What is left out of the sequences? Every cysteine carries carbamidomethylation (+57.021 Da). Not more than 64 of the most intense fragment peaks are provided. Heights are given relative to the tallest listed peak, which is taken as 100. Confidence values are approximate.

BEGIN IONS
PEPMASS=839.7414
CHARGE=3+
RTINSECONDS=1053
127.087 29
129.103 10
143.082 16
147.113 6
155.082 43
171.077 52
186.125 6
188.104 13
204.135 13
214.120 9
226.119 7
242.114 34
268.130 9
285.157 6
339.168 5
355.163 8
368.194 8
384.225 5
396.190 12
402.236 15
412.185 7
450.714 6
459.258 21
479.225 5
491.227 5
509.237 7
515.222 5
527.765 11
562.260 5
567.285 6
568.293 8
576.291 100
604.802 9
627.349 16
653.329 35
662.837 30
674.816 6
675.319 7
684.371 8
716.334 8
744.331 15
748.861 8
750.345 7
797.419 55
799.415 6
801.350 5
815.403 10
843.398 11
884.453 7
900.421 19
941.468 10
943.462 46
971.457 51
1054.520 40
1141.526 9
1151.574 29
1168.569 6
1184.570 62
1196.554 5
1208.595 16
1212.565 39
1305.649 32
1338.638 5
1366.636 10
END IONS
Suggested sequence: GDRGETGAVGAP[+15.9949]GAPGPP[+15.9949]GSP[+15.9949]GPAGPTGK - medium, 75%; or none of these - very low, 25%
Neutral mass: 2516.202 Da
Ion assignments: 147.113 y1, 204.135 y2, 402.236 y4, 459.258 y5, 627.349 y7, 684.371 y8, 797.419 y9, 884.453 y10, 941.468 y11, 1054.520 y12, 527.765 y12(2+), 1151.574 y13, 576.291 y13(2+), 1208.595 y14, 604.802 y14(2+), 1305.649 y15, 653.329 y15(2+), 515.222 b5, 744.331 b8, 843.398 b9, 900.421 b10, 450.714 b10(2+), 971.457 b11, 1141.526 b13, 1212.565 b14, 1366.636 b16, 129.103 y1-H2O, 186.125 y2-H2O, 384.225 y4-H2O, 567.285 y13-H2O(2+), 562.260 b13-H2O(2+), 674.816 b16-H2O(2+), 716.334 a8, 815.403 a9, 943.462 a11, 1184.570 a14, 1338.638 a16, 127.087 internal PG-CO, 143.082 internal P[+15.9949]G-CO, 155.082 internal PG, 171.077 internal P[+15.9949]G, 226.119 internal GAP, 242.114 internal GAP[+15.9949], 268.130 internal GPP[+15.9949], 285.157 internal GAVG, 339.168 internal P[+15.9949]GAP, 355.163 internal PP[+15.9949]GS, 396.190 internal P[+15.9949]GAPG, 509.237 internal PGPP[+15.9949]GS, 675.319 b16-H2O(2+) 13C

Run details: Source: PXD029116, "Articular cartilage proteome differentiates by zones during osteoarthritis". The biological material was derived from Homo sapiens. The sample: material: articular cartilage; extract: superficial zone. Enzyme used for proteolysis: trypsin. The peptides were measured on Q Exactive.